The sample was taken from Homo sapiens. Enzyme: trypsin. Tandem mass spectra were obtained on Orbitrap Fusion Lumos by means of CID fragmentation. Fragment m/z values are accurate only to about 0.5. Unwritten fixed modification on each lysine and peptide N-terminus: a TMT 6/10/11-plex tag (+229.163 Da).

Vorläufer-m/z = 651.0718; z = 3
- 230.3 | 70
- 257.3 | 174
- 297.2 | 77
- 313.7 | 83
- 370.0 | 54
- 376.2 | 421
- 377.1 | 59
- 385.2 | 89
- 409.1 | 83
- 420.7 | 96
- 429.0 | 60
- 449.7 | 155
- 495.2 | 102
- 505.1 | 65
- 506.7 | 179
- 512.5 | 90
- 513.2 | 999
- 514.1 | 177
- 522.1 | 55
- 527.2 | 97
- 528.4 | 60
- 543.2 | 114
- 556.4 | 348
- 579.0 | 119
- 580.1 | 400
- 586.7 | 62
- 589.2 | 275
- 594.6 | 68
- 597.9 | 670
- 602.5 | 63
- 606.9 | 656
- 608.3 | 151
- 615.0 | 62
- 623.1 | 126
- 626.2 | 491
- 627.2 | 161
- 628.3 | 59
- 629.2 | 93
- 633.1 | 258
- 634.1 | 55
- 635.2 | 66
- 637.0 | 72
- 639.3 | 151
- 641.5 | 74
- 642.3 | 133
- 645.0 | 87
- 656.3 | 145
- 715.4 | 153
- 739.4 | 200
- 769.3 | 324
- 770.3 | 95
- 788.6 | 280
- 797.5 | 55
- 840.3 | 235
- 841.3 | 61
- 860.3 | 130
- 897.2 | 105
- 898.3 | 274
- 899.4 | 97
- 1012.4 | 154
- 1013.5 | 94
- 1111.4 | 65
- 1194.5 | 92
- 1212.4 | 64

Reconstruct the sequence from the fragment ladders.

Neutral precursor mass: 1950.194 Da, from m/z 651.0718 at charge 3+.

y ladder, read from the C-terminal end, beginning with water plus a proton (19.018):
y1 376.2: +357.2 = K(+229.16)
y2 513.2: +137.0 = H
y3 626.2: +113.0 = L/I
y4 739.4: +113.2 = L/I
y5 840.3: +100.9 = T
MH+ exceeds the last y ion by 1110.9, corresponding to a stretch of undetermined residues

b ladder, read from the N-terminal end, beginning with a proton (1.007):
b? 543.2: +542.2 = a stretch of undetermined residues
b? 656.3: +113.1 = L/I
b? 898.3: +242.0 = perhaps E + L/I, or N + Q (order unknown)
b? 1012.4: +114.1 = N
b? 1111.4: +99.0 = V
b? 1212.4: +101.0 = T

From these steps alone: {542.2}L{242.0}NVTLLHK. Leu and Ile weigh the same, so both are written L.

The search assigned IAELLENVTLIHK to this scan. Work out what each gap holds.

Gap 542.2 -> (tmt)-IAE (542.327)
Gap 242.0 -> LE (242.127)
The peptide's calculated mass is 1950.192 Da.

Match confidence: almost certain
Ions assigned:
376.2 → y1 +K
513.2 → y2 +H
626.2 → y3 +I
739.4 → y4 +L
370.0 → y4(2+)
840.3 → y5 +T
420.7 → y5(2+)
527.2 → y7(2+) +NV
543.2 → b3 +IAE
656.3 → b4 +L
385.2 → b5(2+) +L
898.3 → b6 +E
449.7 → b6(2+)
1012.4 → b7 +N
506.7 → b7(2+)
1111.4 → b8 +V
556.4 → b8(2+)
1212.4 → b9 +T
606.9 → b9(2+)
788.6 → b12(2+) +LIH
495.2 → y2-18
608.3 → y3-18
1194.5 → b9-18
597.9 → b9-18(2+)
313.7 → y3(2+) or y6(3+)
769.3 → b5 or y11(2+)
645.0 → parent-18(3+)
377.1 → y1 isotope
514.1 → y2 isotope
627.2 → y3 isotope
841.3 → y5 isotope
899.4 → b6 isotope
1013.5 → b7 isotope